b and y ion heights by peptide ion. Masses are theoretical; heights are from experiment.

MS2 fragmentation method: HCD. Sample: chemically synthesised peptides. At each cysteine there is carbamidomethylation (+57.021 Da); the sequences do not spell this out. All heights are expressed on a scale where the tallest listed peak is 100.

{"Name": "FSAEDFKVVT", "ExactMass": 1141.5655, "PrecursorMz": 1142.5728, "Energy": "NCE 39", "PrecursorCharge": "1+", "mz": [219.134,235.108,306.145,435.187,446.297,550.214,697.283,825.378,924.446,1023.515], "relInt": [4,100,19,45,9,60,7,4,16,3], "ann": ["y2","b2","b3","b4","y4","b5","b6","b7","b8","b9"]}

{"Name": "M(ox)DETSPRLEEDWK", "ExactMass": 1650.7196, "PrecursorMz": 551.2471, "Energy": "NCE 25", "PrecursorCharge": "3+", "mz": [147.113,263.070,333.192,392.112,488.248,493.160,536.775,577.262,580.192,580.291,630.815,660.275,695.336,752.849,946.430], "relInt": [8,26,100,16,1,3,37,2,3,37,84,40,66,68,2], "ann": ["y1","b2","y2","b3","y7++","b4","y8++","y4","b5","y9++","y10++","b11++","y11++","y12++","b8"]}

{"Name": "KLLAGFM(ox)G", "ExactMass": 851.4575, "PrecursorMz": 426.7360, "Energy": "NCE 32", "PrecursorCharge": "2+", "mz": [223.075,242.186,355.270,370.143,389.220,426.307,427.165,483.329,498.202,630.397], "relInt": [34,6,9,4,13,9,2,36,3,100], "ann": ["y2","b2","b3","y3","b7++","b4","y4","b5","y5","b6"]}

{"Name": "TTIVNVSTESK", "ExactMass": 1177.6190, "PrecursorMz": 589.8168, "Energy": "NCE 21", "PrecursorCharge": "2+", "mz": [147.113,203.103,234.145,316.187,363.187,415.255,432.227,464.235,488.769,529.298,539.293,551.267,628.366,650.336,715.398,764.378,863.447,945.489,976.531,1077.579], "relInt": [2,67,9,33,4,28,2,11,44,7,8,43,10,20,3,86,100,2,80,2], "ann": ["y1","b2","y2","b3","y3","b4","y8++","y4","y9++","b5","y10++","y5","b6","y6","b7","y7","y8","b9","y9","y10"]}

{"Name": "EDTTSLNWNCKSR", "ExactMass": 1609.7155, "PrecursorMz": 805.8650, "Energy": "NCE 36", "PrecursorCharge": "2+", "mz": [175.119,245.077,262.151,390.246,550.277,664.320,850.399,947.411,964.442,1077.526,1164.558,1265.606,1366.653], "relInt": [20,21,13,14,23,44,62,16,100,27,51,13,13], "ann": ["y1","b2","y2","y3","y4","y5","y6","b8","y7","y8","y9","y10","y11"]}

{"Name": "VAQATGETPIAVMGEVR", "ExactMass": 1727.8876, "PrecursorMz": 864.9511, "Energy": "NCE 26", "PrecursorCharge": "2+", "mz": [171.113,175.119,274.187,299.171,370.208,460.251,471.256,528.278,591.292,657.320,690.360,758.368,761.397,779.898,815.417,855.421,968.505,971.534,1072.582,1138.610,1201.625,1258.646,1359.694,1430.731], "relInt": [8,6,6,36,22,11,17,6,31,14,11,25,17,17,6,8,6,100,44,6,14,58,36,17], "ann": ["b2","y1","y2","b3","b4","y4","b5","b6","y5","b7","y6","b8","y7","y15++","y16++","b9","b10","y9","y10","b12","y11","y12","y13","y14"]}

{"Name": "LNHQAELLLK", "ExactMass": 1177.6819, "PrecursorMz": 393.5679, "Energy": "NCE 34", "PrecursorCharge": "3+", "mz": [147.113,187.144,228.134,243.686,247.130,260.197,282.648,365.193,373.281,476.285,486.365,493.252,533.306,564.289,615.408,693.331,806.416,814.503,919.500], "relInt": [100,1,1,1,3,88,1,27,37,11,30,20,8,18,11,47,18,13,1], "ann": ["y1","y3++","b2","y4++","b4++","y2","b5++","b3","y3","y8++","y4","b4","y9++","b5","y5","b6","b7","y7","b8"]}

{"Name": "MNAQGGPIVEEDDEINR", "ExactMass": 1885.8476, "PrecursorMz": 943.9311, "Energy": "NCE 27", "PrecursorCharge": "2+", "mz": [175.119,246.091,289.162,317.128,402.246,445.186,502.208,531.289,559.229,646.315,664.820,693.331,721.842,761.342,769.366,785.871,821.389,868.435,878.411,890.385,997.477,1019.428,1118.496,1231.580,1241.547,1328.633,1385.654,1442.676,1570.734,1641.771], "relInt": [10,51,18,41,11,18,10,15,9,18,11,4,5,16,8,14,22,9,4,39,4,100,63,5,3,70,35,90,9,6], "ann": ["y1","b2","y2","b3","y3","b4","b5","y4","b6","y5","y11++","y12++","y13++","y6","b8","y14++","y15++","b9","y16++","y7","b10","y8","y9","y10","b12","y11","y12","y13","y14","y15"]}

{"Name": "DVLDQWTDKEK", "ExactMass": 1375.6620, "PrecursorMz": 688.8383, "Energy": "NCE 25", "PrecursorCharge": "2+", "mz": [147.113,215.103,276.155,328.187,404.250,443.214,467.735,519.277,525.249,571.272,581.791,620.325,631.325,757.352,806.404,934.463,973.426,1049.490,1162.574,1230.564], "relInt": [12,62,8,12,21,12,12,8,25,8,100,25,29,4,33,25,4,62,42,17], "ann": ["y1","b2","y2","b3","y3","b4","y7++","y4","y8++","b5","y9++","y5","y10++","b6","y6","y7","b8","y8","y9","b10"]}

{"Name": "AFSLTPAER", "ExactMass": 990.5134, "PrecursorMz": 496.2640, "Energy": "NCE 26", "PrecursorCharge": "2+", "mz": [175.119,219.113,236.629,287.153,306.145,419.229,460.745,472.251,520.277,573.299,686.383,773.415], "relInt": [3,31,2,3,17,1,2,56,3,52,21,100], "ann": ["y1","b2","y4++","y5++","b3","b4","y8++","y4","b5","y5","y6","y7"]}